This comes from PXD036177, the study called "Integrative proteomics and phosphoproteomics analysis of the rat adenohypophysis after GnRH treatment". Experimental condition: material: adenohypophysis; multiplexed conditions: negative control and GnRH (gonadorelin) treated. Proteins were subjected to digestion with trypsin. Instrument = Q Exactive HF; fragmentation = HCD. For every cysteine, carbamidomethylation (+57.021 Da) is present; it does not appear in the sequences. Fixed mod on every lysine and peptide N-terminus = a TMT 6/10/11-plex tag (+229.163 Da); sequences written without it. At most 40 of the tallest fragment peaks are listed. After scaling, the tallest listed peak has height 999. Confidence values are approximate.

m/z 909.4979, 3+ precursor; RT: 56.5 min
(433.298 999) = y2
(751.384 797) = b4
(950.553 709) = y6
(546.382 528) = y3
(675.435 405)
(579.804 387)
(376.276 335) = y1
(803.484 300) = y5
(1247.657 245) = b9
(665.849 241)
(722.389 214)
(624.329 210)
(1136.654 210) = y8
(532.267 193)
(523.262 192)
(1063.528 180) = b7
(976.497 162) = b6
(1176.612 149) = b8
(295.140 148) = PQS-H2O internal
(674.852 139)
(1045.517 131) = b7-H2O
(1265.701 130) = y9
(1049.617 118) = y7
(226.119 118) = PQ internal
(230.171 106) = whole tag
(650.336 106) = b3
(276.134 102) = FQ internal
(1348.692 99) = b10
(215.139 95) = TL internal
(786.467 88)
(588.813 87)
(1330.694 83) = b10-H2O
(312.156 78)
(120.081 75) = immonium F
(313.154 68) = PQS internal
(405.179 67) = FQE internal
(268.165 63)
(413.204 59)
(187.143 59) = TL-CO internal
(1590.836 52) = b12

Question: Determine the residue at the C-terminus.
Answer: Lysine (K).

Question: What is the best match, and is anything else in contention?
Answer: EQYTPQSLATLESVFQELGK
Reliability: near certain, 99%